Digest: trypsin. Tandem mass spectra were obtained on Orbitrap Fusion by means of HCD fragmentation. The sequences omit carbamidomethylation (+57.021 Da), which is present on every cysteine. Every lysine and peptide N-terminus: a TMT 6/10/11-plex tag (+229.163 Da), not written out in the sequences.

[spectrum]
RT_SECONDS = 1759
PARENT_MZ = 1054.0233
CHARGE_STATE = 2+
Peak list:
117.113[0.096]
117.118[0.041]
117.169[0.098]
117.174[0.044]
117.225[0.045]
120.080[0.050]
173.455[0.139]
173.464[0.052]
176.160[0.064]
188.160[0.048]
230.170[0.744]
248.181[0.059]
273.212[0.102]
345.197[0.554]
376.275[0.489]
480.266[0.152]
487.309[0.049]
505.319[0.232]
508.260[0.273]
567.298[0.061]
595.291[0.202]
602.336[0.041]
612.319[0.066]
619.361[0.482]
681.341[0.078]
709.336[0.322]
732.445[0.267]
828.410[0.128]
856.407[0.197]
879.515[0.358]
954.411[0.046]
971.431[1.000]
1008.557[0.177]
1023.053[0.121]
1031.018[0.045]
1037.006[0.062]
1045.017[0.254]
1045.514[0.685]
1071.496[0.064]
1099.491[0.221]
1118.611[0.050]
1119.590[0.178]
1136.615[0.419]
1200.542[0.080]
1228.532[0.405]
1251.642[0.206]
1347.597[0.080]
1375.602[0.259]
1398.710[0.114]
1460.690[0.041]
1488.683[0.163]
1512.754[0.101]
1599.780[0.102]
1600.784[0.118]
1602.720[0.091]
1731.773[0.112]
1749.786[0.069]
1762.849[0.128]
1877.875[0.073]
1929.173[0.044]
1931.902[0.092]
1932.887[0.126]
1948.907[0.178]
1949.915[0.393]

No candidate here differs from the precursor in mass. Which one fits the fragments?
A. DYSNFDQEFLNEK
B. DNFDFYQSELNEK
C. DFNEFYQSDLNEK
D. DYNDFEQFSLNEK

A. Per candidate, the matched b and y ions number 24 for A, 10 for B, 10 for C and 13 for D.

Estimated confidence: confident, 99%
Annotation: 376.275: y1; 505.319: y2; 619.361: y3; 732.445: y4; 879.515: y5; 1008.557: y6; 1136.615: y7; 1251.642: y8; 1398.710: y9; 1512.754: y10; 1599.780: y11; 1762.849: y12; 345.197: b1; 508.260: b2; 595.291: b3; 709.336: b4; 856.407: b5; 971.431: b6; 1099.491: b7; 1228.532: b8; 1375.602: b9; 1488.683: b10; 1602.720: b11; 1731.773: b12; 487.309: y2-H2O; 602.336: y3-NH3; 1118.611: y7-H2O; 1119.590: y7-NH3; 954.411: b6-NH3; 480.266: a2; 567.298: a3; 681.341: a4; 828.410: a5; 1071.496: a7; 1200.542: a8; 1347.597: a9; 1460.690: a10; 1045.017: precursor-H2O++; 1045.514: precursor-NH3++; 120.080: imm(F); 230.170: intact tag; 1600.784: y11 isotope